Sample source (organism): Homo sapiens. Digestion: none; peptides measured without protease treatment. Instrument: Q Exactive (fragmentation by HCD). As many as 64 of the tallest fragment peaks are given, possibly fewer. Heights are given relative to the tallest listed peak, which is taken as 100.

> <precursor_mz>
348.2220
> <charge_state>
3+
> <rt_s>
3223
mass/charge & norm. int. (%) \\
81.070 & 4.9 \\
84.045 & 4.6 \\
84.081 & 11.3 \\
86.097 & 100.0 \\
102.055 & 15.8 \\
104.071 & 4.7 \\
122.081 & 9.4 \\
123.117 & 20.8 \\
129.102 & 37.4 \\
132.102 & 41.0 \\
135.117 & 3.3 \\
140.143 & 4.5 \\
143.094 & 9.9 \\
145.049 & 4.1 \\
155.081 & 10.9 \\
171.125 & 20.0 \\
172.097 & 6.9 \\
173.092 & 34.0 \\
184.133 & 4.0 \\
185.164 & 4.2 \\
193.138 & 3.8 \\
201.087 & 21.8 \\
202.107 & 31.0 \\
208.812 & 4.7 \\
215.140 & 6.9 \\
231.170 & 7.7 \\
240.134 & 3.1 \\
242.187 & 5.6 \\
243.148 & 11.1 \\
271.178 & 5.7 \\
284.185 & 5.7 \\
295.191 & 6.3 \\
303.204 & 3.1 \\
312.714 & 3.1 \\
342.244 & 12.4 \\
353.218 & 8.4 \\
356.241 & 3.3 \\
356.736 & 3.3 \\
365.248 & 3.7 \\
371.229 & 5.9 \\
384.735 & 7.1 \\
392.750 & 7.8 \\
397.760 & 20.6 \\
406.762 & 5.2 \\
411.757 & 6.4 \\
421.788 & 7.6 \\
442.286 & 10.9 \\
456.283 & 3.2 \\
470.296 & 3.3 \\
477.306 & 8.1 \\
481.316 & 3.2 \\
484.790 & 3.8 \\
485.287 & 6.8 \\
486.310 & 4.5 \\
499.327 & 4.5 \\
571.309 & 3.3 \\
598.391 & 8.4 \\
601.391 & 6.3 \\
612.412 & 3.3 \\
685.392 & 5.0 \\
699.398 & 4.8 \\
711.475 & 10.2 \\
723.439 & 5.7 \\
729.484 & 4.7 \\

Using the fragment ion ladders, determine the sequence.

The precursor m/z of 348.2220 at charge 3+ translates to a neutral mass of 1041.644 Da.

Beginning at water plus a proton (19.018), read the y ions from the C-terminus:
y1 132.102: +113.084 = L/I
y2 231.170: +99.068 = V
y 601.391: +370.221 = an unresolved gap
y 729.484: +128.093 = K
Taking the last y ion from MH+ leaves 313.17 = an unresolved gap

b series, N-terminal end first, starting from the mass of a proton (1.007):
b2 201.087: +200.080 = possibly A + E, or C + P
b 571.309: +370.222 = an unresolved gap
b 699.398: +128.089 = K
Subtracting water and the last b ion from MH+: 325.24 = an unresolved gap

Joining the ladders at b 201.087 and y 729.484: 113.09 = L/I
Joining the ladders at b 571.309 and y 601.391: 129.04 = E
Joining the ladders at b 699.398 and y 231.170: 113.09 = L/I

From these steps alone: [200.080 Da]LKEKLVL. L = Leu or Ile.

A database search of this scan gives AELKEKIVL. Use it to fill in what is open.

200.080 = AE (calculated 200.080)
Calculated mass 1041.643 Da; observed 1041.644 Da.

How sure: 99%
Marked peaks: imm(E-H2O) (84.045), imm(K-NH3) (84.081), imm(L/I) (86.097), imm(E) (102.055), y(1) (132.102), a(2) (173.092), b(2) (201.087), y(2) (231.170), int(LK) (242.187), int(ELK-H2O) (353.218), y(6)-H2O++ (356.241), y(6)-NH3++ (356.736), y(6)++ (365.248), int(ELK) (371.229), y(7)++ (421.788), b(8)++ (456.283), int(EKIV) (470.296), y(8)-H2O++ (477.306), y(8)++ (486.310), int(LKEK) (499.327), b(5) (571.309), y(5) (601.391), b(6) (699.398), y(6)-H2O (711.475), y(6) (729.484)